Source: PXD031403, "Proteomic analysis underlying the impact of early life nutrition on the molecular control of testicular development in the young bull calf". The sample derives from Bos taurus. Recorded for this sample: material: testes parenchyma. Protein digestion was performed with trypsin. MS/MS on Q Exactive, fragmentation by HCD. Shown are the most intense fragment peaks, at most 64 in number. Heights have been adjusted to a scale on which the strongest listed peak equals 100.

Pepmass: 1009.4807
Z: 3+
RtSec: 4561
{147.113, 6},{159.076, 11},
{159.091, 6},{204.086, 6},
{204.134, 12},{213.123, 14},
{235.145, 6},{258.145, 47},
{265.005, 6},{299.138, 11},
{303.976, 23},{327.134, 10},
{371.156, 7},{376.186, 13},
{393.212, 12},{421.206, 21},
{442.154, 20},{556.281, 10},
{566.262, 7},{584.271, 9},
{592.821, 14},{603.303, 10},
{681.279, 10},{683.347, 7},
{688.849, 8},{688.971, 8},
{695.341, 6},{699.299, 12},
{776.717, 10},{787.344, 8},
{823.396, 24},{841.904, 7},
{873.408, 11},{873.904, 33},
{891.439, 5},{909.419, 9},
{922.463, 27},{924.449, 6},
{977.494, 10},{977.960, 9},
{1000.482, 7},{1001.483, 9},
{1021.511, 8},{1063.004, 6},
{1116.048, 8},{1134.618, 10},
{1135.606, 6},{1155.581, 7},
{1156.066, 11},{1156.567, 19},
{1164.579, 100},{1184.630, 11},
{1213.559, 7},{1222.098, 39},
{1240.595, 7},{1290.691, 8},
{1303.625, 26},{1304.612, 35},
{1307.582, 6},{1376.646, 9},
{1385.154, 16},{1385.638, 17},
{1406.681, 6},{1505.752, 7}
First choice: TGVYYDPSC[+57.0215]TQNVNHGVLVVGYGNLDGK
Probability correct: 0.99
Intensity explained: 56%
Backbone bonds with an ion: 13 of 27
Protein: Cathepsin S (CTSS, P25326)
Precursor neutral mass: 3025.420 Da
Assignments:
147.113,y1
159.076,b2
204.134,y2
258.145,b3
299.138,int(YY-CO)
327.134,int(YY)
393.212,a4
421.206,b4
566.262,b5-H2O
584.271,b5
603.303,y6
681.279,b6-H2O
699.299,b6
823.396,y8
922.463,y9
1116.048,y21++
1134.618,y11
1155.581,y22-H2O++
1156.066,y22-NH3++
1156.567,y22-NH3++ isotope
1164.579,y22++
1213.559,y23-NH3++
1222.098,y23++
1290.691,y13
1303.625,y24++
1376.646,y25-NH3++
1385.154,y25++